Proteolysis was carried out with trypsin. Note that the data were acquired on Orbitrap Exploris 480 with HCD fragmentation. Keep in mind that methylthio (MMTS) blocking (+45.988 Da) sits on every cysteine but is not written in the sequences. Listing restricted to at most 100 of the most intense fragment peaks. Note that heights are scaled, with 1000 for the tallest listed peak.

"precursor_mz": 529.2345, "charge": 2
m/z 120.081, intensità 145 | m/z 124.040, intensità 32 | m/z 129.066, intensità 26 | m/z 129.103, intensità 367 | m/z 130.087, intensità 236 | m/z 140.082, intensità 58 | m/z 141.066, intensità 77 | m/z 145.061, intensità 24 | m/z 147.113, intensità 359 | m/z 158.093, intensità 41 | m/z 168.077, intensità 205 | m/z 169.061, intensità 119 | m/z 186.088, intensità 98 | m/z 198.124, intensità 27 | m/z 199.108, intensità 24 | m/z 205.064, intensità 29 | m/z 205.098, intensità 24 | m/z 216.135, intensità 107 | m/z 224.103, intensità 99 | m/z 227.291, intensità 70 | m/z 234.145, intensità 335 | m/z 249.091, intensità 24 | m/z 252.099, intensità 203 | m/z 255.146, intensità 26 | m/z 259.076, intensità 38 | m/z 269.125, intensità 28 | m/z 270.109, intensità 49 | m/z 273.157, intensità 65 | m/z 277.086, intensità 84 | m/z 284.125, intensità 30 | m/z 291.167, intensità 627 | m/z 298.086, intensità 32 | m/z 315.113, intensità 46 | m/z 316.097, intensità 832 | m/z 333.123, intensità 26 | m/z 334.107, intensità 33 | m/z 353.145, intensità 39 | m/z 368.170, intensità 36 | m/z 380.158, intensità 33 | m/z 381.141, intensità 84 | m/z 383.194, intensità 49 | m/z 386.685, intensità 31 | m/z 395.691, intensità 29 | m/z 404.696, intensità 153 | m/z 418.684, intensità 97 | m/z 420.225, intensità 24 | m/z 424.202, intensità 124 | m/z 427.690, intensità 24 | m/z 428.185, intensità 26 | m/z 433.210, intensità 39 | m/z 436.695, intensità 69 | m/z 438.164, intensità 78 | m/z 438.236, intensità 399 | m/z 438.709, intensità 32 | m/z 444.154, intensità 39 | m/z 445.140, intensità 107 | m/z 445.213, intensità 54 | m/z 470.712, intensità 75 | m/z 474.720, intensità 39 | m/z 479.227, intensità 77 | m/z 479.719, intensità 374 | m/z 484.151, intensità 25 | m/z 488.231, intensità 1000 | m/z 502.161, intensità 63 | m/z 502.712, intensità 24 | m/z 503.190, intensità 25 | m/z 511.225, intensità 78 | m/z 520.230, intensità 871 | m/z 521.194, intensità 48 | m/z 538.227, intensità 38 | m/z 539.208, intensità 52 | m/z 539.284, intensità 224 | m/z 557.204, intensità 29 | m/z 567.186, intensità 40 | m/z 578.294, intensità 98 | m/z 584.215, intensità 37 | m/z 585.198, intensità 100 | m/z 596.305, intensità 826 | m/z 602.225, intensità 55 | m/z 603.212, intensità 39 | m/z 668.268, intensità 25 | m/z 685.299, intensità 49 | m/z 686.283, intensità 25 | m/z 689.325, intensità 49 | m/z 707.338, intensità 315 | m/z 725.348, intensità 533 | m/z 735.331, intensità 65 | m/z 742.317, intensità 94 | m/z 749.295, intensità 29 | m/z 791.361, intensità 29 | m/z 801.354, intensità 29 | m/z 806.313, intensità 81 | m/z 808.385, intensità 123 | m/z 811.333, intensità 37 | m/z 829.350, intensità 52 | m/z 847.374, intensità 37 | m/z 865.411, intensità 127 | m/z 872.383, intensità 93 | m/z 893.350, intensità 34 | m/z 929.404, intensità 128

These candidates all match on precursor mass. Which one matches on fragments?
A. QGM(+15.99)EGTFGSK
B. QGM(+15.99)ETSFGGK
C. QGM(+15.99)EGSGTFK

Option A: QGM(+15.99)EGTFGSK. Series b and y, matched ions: 12 for A, 8 for B and 9 for C.

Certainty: confident, 99%
Peak identities:
ion	m/z
y1 +K	147.11
y2 +S	234.15
y3 +G	291.17
y4 +F	438.24
y5 +T	539.28
y6 +G	596.31
y7 +E	725.35
y8 +M(+15.99)	872.38
y8 2+	436.70
y9 +G	929.40
b2 +QG	186.09
b3 +M(+15.99)	333.12
y1-H2O	129.10
y1-NH3	130.09
y2-H2O	216.14
y3-H2O	273.16
y4-H2O	420.23
y6-H2O	578.29
y7-H2O	707.34
y8-CH4SO	808.39
y8-CH4SO 2+	404.70
y8-H2O 2+	427.69
y8-NH3 2+	428.19
y9-CH4SO	865.41
b2-H2O	168.08
b2-NH3	169.06
b3-CH4SO	269.13
b3-H2O	315.11
b3-NH3	316.10
b4-H2O	444.15
b4-NH3	445.14
b5-NH3	502.16
b6-H2O	602.23
b6-NH3	603.21
b7-H2O	749.30
b8-H2O	806.31
b9-H2O	893.35
a2	158.09
precursor-H2O 2+	520.23
internal-GS	145.06
internal-GM(+15.99)	205.06
internal-FG	205.10
internal-M(+15.99)E-CO	249.09
internal-M(+15.99)E-H2O	259.08
internal-M(+15.99)E	277.09
internal-GM(+15.99)E	334.11
imm. F	120.08